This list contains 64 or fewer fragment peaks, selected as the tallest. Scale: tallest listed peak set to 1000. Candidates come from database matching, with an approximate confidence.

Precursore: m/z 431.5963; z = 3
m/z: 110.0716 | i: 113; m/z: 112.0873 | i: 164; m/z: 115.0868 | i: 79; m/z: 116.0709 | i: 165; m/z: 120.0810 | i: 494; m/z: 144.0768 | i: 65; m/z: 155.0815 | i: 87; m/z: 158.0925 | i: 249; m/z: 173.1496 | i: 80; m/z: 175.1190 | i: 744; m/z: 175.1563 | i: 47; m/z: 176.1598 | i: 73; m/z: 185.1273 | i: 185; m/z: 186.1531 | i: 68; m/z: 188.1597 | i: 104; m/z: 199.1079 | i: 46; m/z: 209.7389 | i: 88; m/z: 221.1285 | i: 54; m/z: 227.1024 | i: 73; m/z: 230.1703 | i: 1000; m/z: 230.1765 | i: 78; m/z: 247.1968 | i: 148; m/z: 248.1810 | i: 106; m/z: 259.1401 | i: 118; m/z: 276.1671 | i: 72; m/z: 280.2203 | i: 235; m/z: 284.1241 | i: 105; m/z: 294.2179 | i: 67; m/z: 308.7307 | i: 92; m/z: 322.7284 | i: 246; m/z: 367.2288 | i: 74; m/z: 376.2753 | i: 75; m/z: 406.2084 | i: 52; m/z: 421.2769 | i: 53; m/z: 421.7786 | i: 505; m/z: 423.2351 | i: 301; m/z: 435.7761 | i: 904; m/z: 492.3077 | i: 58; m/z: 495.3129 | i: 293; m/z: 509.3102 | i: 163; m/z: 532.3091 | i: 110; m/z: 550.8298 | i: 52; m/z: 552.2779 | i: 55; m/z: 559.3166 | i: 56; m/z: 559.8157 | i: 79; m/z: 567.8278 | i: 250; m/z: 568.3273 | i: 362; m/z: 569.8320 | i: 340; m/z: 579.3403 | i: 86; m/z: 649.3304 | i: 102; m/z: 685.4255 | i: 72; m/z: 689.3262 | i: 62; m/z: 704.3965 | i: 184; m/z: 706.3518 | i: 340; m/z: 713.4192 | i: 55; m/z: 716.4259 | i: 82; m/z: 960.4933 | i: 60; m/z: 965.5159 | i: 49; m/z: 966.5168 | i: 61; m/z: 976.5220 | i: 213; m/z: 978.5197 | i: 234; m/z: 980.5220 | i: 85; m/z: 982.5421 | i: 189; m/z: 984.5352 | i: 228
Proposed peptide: [+229.1629]-K[+229.1629]GPEFTR
Probability correct: 99%
Backbone bonds with an ion: 6 of 6; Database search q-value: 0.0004; Protein: Regulation of nuclear pre-mRNA domain-containing protein 1B (RPRD1B, Q9NQG5); Residues: 73-79; Species: Homo sapiens; Precursor neutral mass: 1291.767 Da
Assigned peaks:
112.09  immonium R-NH3
120.08  immonium F
158.09  y1-NH3
175.12  y1
230.17  intact tag
259.14  y2-NH3
276.17  y2
284.12  internal GPE
294.22  b1++
322.73  b2++
406.21  y3-NH3
423.24  y3
435.78  b4++
509.31  b5++
550.83  b6-H2O++
552.28  y4
649.33  y5
689.33  y6-NH3
706.35  y6

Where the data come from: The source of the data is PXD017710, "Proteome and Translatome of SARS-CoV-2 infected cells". This one is from Homo sapiens. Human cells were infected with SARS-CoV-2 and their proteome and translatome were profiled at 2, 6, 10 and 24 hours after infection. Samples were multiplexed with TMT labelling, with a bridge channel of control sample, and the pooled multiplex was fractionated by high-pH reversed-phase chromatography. Recorded for this sample: run type: fraction series; material: cells; fraction: 5. The protease here was trypsin. These are HCD spectra acquired on Q Exactive HF.